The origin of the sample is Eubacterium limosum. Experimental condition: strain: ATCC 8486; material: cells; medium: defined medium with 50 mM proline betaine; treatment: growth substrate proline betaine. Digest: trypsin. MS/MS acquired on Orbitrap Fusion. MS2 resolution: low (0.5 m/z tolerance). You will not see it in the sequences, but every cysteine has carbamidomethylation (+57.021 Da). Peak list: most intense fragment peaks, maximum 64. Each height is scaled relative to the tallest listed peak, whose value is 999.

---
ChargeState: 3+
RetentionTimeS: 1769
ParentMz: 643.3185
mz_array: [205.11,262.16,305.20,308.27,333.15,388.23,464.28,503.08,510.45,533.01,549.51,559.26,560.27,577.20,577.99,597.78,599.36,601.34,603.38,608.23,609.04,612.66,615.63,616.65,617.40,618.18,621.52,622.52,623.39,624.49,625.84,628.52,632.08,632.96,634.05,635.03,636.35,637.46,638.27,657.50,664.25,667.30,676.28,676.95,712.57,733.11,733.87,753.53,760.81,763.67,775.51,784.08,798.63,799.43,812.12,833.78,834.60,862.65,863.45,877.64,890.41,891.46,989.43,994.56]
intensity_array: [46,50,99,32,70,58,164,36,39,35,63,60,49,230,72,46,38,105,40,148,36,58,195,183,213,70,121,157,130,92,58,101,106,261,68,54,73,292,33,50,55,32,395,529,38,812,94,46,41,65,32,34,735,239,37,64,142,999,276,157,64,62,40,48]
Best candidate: GFGAMISFKVDCPQTAAK
Match confidence: 99%
Elemental formula: C85H134N22O25S2; Monoisotopic mass: 1926.9332 Da; Precursor mass error: +0.2 ppm; Intensity explained: 52%; Cleavages seen: 10 of 17; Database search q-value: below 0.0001; Organism: Eubacterium limosum
Peaks accounted for: [(615.63, "y6"), (775.51, "y7"), (890.41, "y8"), (989.43, "y9"), (632.96, "y11++"), (676.28, "y12++"), (733.11, "y13++"), (798.63, "y14++"), (862.65, "y16++"), (205.11, "b2"), (262.16, "b3"), (333.15, "b4"), (464.28, "b5"), (664.25, "b7"), (657.50, "b12++"), (305.20, "a4"), (577.20, "b6 or b11++"), (637.46, "p-H2O+++")]